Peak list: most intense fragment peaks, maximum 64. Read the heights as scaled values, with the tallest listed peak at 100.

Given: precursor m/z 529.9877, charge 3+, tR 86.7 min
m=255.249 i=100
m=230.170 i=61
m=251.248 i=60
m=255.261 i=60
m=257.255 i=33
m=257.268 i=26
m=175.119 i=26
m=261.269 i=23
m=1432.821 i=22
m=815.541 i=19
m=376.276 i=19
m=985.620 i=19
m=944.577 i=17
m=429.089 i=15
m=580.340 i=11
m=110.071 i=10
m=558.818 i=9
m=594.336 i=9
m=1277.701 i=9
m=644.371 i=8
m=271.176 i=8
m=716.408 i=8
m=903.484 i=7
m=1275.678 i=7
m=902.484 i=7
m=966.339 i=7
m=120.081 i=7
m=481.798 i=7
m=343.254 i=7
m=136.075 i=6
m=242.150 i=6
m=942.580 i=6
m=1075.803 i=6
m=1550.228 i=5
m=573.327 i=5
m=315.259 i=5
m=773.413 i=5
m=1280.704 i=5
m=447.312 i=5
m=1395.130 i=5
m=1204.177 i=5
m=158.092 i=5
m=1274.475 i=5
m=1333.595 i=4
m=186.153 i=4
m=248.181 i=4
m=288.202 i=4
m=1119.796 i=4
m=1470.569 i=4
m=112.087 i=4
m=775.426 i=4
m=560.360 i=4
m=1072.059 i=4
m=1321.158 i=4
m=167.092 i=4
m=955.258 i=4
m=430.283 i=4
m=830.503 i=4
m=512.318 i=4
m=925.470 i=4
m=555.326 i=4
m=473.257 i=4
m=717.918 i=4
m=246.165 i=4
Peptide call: (+229.16)-DLK(+229.16)ED(+57.02)LAIR 0.40 / something else 0.60
Neutral mass: 1586.941 Da
Ion assignments: 175.119: y1+, 288.202: y2+, 644.371: y5+, 773.413: y6+, 815.541: b3+, 944.577: b4+, 558.818: b5++, 158.092: y1-NH3+, 271.176: y2-NH3+, 430.283: a2+, 112.087: imm(R-NH3), 230.170: cleaved tag

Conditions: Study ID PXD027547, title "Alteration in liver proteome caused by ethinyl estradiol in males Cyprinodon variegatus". Sample species: Cyprinodon variegatus. Experimental condition: run type: fraction series; material: liver; sex: male; TMT mix: 5 ethinyl estradiol 100 ng/L pools and 5 solvent control (DMSO) pools; time: 7 days exposure. Proteolytic enzyme: trypsin. The mass spectrometer was LTQ Orbitrap Elite.